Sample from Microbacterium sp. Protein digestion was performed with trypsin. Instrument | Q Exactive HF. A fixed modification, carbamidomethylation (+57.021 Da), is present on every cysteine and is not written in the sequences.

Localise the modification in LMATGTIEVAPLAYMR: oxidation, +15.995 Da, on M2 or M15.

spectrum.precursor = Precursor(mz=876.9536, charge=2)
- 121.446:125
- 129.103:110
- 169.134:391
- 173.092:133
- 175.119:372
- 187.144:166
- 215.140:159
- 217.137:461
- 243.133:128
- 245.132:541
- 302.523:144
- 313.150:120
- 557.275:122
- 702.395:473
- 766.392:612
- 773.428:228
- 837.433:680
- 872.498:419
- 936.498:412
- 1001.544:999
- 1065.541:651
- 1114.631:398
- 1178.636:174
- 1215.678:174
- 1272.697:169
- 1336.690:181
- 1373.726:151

The modified residue is M15: LMATGTIEVAPLAYM[Oxidation]R. Localization to M15 is in line with y6 at 766.392, y7 at 837.433 and y9 at 1065.541; localization to M2 is not.

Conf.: secure, 99%
Annotation: 175.119 = y1, 766.392 = y6, 837.433 = y7, 936.498 = y8, 1065.541 = y9, 1178.636 = y10, 1336.690 = y12, 245.132 = b2, 702.395 = y6-CH4SO, 773.428 = y7-CH4SO, 872.498 = y8-CH4SO, 1001.544 = y9-CH4SO, 1114.631 = y10-CH4SO, 1215.678 = y11-CH4SO, 1272.697 = y12-CH4SO, 557.275 = b6-H2O, 217.137 = a2, 173.092 = int. AT, 187.144 = int. TI-CO, 215.140 = int. TI, 243.133 = int. IE